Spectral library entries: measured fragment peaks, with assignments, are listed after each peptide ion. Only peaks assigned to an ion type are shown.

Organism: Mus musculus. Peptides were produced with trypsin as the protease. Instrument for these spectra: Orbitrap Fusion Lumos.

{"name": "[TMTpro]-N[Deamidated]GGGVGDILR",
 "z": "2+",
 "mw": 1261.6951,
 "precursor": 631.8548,
 "peaks": [[158.092, 11, "y1-NH3"], [175.119, 65, "y1"], [271.140, 3, "internal GGGV"], [271.176, 16, "y2-NH3"], [286.140, 7, "internal GDI"], [288.203, 7, "y2"], [305.214, 7, "cleaved tag"], [329.145, 3, "internal GVGD"], [384.260, 4, "y3-NH3"], [401.287, 61, "y3"], [420.241, 21, "b1"], [499.288, 5, "y4-NH3"], [573.336, 3, "y5"], [591.305, 18, "b4"], [826.440, 6, "y9-NH3"], [843.467, 100, "y9"], [862.422, 25, "b7"]]}
Probability: 99%

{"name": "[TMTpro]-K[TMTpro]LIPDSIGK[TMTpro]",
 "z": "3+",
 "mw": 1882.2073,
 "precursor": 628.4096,
 "peaks": [[213.087, 15, "internal PD"], [305.214, 52, "cleaved tag"], [451.320, 78, "y1"], [508.342, 60, "y2"], [708.458, 38, "y4"], [737.516, 67, "b1"], [822.605, 36, "a2"], [850.601, 100, "b2"], [920.536, 89, "y6"], [935.690, 34, "a3"], [963.684, 68, "b3"], [1175.764, 23, "b5"]]}
Probability: 99%

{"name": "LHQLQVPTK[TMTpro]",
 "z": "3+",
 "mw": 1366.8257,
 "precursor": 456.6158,
 "peaks": [[110.071, 35, "immonium H"], [197.128, 7, "internal VP"], [223.155, 10, "a2"], [242.150, 10, "internal QL"], [251.150, 80, "b2"], [266.125, 18, "internal HQ"], [305.214, 41, "cleaved tag"], [361.198, 13, "b3-H2O"], [362.182, 7, "b3-NH3"], [370.209, 13, "internal QLQ"], [379.209, 100, "b3"], [451.320, 74, "y1"], [492.293, 35, "b4"], [507.267, 13, "internal HQLQ"], [534.357, 6, "y2-H2O"], [552.368, 73, "y2"], [620.352, 17, "b5"], [631.410, 8, "y3-H2O"], [649.421, 56, "y3"]]}
Probability: 99%